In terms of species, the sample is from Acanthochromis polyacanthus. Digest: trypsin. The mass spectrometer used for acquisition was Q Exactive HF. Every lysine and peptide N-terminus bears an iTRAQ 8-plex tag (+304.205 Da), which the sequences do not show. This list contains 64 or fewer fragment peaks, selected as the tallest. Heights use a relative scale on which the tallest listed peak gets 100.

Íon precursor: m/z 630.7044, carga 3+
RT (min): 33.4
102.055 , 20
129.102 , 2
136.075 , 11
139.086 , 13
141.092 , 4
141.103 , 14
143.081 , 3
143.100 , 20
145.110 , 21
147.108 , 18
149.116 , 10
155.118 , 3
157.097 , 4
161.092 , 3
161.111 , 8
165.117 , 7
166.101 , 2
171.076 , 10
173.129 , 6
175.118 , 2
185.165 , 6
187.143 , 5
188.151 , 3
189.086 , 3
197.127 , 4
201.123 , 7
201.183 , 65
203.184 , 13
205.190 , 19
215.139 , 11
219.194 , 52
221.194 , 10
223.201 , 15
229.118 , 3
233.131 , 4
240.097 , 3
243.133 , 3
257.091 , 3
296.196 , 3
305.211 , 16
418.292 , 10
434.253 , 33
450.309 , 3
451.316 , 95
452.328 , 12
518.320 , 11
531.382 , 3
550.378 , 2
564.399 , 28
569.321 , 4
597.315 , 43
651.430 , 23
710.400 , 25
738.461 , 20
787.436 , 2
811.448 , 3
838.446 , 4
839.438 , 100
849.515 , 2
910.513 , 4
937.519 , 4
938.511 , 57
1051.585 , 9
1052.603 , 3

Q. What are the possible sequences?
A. EYIEVITSSIK
Match confidence: confident, 99%

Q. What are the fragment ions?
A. 839.438 [b4] | 451.316 [y1] | 938.511 [b5] | 597.315 [b2] | 434.253 [b1] | 564.399 [y2] | 710.400 [b3] | 651.430 [y3] | 738.461 [y4] | 102.055 [immonium E] | 305.211 [intact tag] | 136.075 [immonium Y] | 215.139 [internal IT] | 171.076 [internal TS-H2O] | 1051.585 [b6] | 201.123 [internal SI] | 173.129 [internal SI-CO] | 187.143 [internal IT-CO] | 197.127 [internal IT-H2O] | 569.321 [a2] | 910.513 [a5] | 811.448 [a4] | 229.118 [internal EV] | 189.086 [internal TS] | 161.092 [internal TS-CO] | 243.133 [internal IE]

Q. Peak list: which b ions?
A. b1, b2, b3, b4, b5 and b6.